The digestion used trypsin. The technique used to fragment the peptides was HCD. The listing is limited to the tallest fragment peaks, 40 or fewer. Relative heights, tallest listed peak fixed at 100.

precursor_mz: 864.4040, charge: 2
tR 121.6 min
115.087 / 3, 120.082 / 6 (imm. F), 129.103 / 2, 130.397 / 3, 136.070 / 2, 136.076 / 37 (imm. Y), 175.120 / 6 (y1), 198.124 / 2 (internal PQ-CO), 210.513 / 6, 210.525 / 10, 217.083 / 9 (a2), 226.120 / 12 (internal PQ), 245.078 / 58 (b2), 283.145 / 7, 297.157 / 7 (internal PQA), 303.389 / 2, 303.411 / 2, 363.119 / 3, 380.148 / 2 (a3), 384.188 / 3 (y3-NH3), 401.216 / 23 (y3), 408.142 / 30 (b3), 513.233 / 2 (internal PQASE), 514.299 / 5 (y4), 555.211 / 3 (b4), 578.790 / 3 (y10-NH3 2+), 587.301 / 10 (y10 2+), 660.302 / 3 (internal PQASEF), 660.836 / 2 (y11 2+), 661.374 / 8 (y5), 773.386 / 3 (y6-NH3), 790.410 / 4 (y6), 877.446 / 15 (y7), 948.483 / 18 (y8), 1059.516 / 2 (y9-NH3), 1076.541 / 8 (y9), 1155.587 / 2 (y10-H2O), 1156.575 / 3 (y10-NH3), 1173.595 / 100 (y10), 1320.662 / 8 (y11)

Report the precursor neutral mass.
(m/z − 1.00728) × 2 = 1726.793 Da.

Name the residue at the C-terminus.
Arginine (R).

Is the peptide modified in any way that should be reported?
Negative.

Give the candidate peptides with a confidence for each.
DEYFPQASEFLPER (confidence 0.99)

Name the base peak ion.
At m/z 1173.595 the ion is y10, which denotes the last 10 residues (PQASEFLPER), charge 1+.